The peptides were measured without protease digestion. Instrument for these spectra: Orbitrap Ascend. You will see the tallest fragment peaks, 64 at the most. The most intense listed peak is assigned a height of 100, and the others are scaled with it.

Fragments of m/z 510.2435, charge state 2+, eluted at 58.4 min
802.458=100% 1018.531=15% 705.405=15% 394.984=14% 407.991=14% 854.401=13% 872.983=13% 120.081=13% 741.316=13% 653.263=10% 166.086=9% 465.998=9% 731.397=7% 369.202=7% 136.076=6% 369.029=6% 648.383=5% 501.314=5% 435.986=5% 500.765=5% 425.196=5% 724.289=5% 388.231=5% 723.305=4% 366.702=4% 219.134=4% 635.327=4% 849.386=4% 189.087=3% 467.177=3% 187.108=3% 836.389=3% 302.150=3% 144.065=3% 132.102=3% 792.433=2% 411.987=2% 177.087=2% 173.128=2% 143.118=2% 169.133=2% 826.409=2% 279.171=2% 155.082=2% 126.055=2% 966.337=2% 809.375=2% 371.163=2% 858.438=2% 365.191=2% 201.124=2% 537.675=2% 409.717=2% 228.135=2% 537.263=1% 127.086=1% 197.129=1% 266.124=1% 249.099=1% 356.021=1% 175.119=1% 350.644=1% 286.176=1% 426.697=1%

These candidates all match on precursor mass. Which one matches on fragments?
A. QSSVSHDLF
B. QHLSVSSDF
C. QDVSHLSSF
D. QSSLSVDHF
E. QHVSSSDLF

Candidate E: QHVSSSDLF.

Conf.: 95%
Peak assignments: y1 +F at 166.086 | y2 +L at 279.171 | b2 +QH at 266.124 | b3 +V at 365.191 | b7 at 741.316 | b7^2 at 371.163 | b8 +L at 854.401 | b2-NH3 at 249.099 | b7-H2O at 723.305 | b7-NH3 at 724.289 | b8-H2O at 836.389 | a8 at 826.409 | Imm-F at 120.081
Looks chimeric with: DTPGFIVNR (2+), giving y1 at 175.119 | y3 at 388.231 | y4 at 501.314 | y5 at 648.383 | y6 at 705.405 | y7 at 802.458